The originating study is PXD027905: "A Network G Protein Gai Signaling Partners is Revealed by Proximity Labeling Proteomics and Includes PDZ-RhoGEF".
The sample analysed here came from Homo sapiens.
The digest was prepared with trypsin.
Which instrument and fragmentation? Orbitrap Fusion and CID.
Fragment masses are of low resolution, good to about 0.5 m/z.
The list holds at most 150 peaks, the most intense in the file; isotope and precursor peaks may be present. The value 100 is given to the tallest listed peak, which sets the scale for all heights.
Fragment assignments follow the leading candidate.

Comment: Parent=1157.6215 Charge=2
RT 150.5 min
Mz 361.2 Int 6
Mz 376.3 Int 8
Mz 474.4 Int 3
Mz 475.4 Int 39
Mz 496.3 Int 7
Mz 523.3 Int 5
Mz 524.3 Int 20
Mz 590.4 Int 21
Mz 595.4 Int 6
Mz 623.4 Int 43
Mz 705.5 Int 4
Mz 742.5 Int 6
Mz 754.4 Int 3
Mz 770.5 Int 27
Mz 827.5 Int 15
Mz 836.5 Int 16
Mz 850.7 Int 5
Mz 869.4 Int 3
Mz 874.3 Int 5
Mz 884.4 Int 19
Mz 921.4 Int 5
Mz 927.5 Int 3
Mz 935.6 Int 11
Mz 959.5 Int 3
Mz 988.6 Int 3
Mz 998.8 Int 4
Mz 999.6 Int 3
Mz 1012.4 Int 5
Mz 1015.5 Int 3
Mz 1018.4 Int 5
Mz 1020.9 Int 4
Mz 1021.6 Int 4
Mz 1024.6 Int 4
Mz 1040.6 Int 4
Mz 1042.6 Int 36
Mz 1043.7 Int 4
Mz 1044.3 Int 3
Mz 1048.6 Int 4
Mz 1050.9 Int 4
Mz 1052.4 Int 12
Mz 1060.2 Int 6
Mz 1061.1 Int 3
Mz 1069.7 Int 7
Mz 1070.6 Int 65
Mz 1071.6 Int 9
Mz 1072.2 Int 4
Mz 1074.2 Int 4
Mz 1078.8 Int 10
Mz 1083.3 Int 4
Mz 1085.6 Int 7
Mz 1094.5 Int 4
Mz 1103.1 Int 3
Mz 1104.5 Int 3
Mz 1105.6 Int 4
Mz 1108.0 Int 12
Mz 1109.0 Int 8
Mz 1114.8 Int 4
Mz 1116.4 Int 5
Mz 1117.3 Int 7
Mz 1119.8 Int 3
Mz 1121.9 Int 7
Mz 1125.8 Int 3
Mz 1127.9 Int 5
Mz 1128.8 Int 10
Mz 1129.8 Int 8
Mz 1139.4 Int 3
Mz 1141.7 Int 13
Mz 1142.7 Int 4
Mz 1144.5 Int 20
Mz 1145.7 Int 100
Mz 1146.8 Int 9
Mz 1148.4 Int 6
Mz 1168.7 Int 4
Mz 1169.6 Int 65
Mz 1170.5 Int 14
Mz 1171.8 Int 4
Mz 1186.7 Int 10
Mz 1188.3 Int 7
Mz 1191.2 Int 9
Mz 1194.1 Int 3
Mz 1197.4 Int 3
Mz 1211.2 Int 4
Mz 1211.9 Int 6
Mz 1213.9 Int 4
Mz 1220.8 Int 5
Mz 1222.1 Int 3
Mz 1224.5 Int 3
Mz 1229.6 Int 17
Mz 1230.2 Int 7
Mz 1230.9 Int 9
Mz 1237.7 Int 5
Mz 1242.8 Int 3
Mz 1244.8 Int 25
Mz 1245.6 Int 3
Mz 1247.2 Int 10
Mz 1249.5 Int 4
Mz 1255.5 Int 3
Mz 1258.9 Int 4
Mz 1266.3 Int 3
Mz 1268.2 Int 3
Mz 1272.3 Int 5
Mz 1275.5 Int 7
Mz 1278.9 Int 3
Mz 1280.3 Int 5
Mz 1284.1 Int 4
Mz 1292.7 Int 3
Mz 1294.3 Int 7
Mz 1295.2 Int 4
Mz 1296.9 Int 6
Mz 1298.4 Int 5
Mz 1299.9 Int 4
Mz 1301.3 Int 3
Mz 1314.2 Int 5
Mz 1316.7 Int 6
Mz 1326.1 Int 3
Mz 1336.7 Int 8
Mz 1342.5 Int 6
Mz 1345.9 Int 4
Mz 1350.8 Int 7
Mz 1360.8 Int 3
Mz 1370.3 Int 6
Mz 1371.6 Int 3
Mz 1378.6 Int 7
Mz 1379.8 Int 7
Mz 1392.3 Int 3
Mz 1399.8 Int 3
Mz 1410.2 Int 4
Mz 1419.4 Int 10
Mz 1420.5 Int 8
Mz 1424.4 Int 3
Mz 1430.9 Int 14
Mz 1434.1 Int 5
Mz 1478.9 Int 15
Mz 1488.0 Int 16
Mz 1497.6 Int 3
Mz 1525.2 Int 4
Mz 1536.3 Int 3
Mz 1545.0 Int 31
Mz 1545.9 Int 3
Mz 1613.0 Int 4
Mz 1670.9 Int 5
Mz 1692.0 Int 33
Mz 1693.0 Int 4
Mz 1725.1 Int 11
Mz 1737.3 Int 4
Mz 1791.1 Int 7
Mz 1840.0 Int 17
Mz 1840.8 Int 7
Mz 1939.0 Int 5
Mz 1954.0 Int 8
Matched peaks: y1 +K(+229.16) at 376.3 | y2 +V at 475.4 | y3 +D at 590.4 | y4 +D at 705.5 | y5 +M at 836.5 | y6 +V at 935.6 | y7 +L at 1048.6 | y8 +P at 1145.7 | y9 +V at 1244.8 | y10 +W at 1430.9 | y11 +G at 1488.0 | y12 +G at 1545.0 | y13 +F at 1692.0 | y14 +V at 1791.1 | y15 +Y at 1954.0 | b1 +(+229.16)-M at 361.2 | b2 +Y at 524.3 | b3 +V at 623.4 | b4 +F at 770.5 | b5 +G at 827.5 | b6 +G at 884.4 | b7 +W at 1070.6 | b8 +V at 1169.6 | b10 +PL at 1379.8 | b11 +V at 1478.9 | b13 +MD at 1725.1 | b14 +D at 1840.0 | b15 +V at 1939.0 | y8-NH3 at 1128.8 | a2 at 496.3 | a3 at 595.4 | a4 at 742.5 | a7 at 1042.6 | b7 isotope at 1071.6 | y8-NH3 isotope at 1129.8 | y8 isotope at 1146.8 | b8 isotope at 1170.5 | y9 isotope at 1245.6 | y12 isotope at 1545.9 | y13 isotope at 1693.0
Leading candidate: (+229.16)-MYVFGGWVPLVMDDVK(+229.16) [0.99]
Modifications: a TMT 6/10/11-plex tag on the N-terminus and a TMT 6/10/11-plex tag on K16 | Precursor error: -1.0 ppm | Cleavages seen: 15 of 15 | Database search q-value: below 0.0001 | From protein: Host cell factor 1 (HCFC1, P51610)